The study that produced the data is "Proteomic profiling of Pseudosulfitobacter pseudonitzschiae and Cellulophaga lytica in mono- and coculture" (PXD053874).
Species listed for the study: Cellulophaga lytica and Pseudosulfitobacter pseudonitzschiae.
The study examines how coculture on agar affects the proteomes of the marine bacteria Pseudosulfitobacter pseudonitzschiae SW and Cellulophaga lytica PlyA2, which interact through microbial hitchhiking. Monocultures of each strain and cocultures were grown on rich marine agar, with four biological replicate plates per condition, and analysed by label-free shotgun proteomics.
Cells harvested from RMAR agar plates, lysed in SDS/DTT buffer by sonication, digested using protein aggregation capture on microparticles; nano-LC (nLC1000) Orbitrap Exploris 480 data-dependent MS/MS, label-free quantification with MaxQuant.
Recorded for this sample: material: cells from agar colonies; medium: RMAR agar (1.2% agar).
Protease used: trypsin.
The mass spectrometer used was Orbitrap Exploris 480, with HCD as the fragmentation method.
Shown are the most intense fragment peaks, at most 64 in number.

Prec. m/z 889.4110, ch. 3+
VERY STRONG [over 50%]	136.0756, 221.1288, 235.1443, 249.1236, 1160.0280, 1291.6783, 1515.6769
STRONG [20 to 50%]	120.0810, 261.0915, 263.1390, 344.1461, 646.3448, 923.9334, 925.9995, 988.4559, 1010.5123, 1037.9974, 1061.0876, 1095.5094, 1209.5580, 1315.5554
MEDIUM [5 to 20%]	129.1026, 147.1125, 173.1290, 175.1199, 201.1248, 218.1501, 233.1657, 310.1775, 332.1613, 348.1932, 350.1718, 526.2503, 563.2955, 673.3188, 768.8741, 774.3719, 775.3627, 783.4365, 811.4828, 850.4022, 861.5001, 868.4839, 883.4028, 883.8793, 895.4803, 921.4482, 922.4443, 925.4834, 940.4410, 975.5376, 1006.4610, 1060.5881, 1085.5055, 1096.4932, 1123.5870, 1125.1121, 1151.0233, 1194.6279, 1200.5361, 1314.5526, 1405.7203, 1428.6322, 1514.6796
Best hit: TFVEDVEFYAEDAGRTDNEFLAK, probability 0.90
PTMs: none; Elemental formula: C119H172N28O42; Backbone bonds with an ion: 10 of 22; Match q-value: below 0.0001; From protein: 2-isopropylmalate synthase (Celly_2672, F0RAC6); Residues: 132-154; Stretches of unproven order: T1-F2, A10-L21
Ion assignments: 120.0810 -> imm F, 129.1026 -> y1-H2O, 136.0756 -> imm Y, 147.1125 -> y1, 201.1248 -> y2-NH3, 218.1501 -> y2, 221.1288 -> a2, 249.1236 -> b2, 344.1461 -> int(VED), 348.1932 -> b3, 673.3188 -> b6-H2O, 768.8741 -> y14^2, 850.4022 -> y15^2, 883.4028 -> parent-H2O^3, 923.9334 -> y16^2, 988.4559 -> y17^2, 1037.9974 -> y18^2, 1095.5094 -> y19^2, 1151.0233 -> y20-H2O^2, 1160.0280 -> y20^2, 1209.5580 -> y21^2